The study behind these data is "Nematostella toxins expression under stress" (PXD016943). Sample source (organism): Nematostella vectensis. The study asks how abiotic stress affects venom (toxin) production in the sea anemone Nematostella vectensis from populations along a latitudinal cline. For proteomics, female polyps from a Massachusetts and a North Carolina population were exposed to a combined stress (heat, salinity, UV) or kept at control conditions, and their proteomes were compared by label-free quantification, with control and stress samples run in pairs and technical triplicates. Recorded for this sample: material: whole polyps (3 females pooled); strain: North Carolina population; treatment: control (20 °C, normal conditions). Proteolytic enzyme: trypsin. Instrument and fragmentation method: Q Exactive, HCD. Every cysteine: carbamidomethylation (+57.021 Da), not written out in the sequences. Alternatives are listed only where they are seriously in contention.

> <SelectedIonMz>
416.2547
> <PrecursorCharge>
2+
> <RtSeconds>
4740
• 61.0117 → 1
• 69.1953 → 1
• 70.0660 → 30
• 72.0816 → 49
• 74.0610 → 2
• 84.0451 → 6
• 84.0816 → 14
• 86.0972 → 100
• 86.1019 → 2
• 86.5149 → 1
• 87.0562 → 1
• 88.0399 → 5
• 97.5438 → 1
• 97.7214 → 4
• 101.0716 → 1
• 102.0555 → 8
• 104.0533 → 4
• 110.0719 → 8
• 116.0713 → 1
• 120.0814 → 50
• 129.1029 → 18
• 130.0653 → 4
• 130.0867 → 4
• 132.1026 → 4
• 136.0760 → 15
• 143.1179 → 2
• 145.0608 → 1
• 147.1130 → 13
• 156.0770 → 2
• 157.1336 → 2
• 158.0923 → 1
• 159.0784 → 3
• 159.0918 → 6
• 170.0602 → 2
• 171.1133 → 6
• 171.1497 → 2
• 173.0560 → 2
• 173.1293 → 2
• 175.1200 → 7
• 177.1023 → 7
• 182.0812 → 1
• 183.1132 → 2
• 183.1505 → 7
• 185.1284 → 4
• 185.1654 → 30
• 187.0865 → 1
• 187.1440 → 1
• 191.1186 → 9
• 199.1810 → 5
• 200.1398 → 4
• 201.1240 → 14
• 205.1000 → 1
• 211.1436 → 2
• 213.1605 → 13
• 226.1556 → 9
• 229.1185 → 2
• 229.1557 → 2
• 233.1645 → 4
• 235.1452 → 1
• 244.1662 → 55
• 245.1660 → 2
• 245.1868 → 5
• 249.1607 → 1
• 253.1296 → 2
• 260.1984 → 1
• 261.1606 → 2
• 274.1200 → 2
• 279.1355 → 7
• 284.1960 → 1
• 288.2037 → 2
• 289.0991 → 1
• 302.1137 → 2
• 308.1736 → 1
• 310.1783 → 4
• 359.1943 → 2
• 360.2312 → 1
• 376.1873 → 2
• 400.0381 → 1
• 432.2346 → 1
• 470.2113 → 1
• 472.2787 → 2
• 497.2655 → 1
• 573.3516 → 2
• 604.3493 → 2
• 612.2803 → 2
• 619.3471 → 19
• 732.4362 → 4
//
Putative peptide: VLFIDPK (prob. 99%)
Share of listed intensity explained: 70%
Bonds covered: 6 of 6
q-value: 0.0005
Protein match: peptidylprolyl isomerase (NEMVEDRAFT_v1g232358, A7RWJ0)
Protein's organism: Nematostella vectensis
Residues whose order the peaks leave open: none
Annotation: y1 (147.1130), y2 (244.1662), y3 (359.1943), y4 (472.2787), y5 (619.3471), y5^2 (310.1783), y6 (732.4362), b2 (213.1605), b3 (360.2312), y1-18 (129.1029), y1-17 (130.0867), y2-18 (226.1556), a2 (185.1654), internal-ID-28 (201.1240), internal-ID (229.1185), internal-LF-28 (233.1645), internal-LF (261.1606), internal-FID (376.1873), Imm-P (70.0660), Imm-V (72.0816), Imm-K-17 (84.0816), Imm-L/I (86.0972), Imm-D (88.0399), Imm-F (120.0814)